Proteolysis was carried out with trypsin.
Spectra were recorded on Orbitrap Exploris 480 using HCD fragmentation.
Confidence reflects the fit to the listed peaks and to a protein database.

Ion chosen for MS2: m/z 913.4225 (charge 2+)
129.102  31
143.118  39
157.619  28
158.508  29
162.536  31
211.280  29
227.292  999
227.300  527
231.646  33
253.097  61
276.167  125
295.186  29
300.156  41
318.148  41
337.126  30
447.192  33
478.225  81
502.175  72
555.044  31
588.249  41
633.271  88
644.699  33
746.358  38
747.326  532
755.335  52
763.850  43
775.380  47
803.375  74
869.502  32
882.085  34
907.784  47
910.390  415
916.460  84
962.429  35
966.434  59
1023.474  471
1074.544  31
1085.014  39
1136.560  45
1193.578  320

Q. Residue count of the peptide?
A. Peptide length = 16 residues.

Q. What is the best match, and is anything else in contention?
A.
1. GLEWM(+15.99)GIIYPGDSDTR (confidence 99%)

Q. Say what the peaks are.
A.
143.118	a(2)
276.167	y(2)
300.156	b(3)
318.148	internal M(+15.99)GI
478.225	y(4)
633.271	b(5)
747.326	y(7)
755.335	y(13)-NH3^2+
763.850	y(13)^2+
775.380	a(7)
803.375	b(7)
910.390	y(8)
916.460	b(8)
1023.474	y(9)
1136.560	y(10)
1193.578	y(11)

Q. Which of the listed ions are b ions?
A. b3, b5, b7 and b8.

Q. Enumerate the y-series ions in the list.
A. y2, y4, y7, y8, y9, y10, y11 and y13.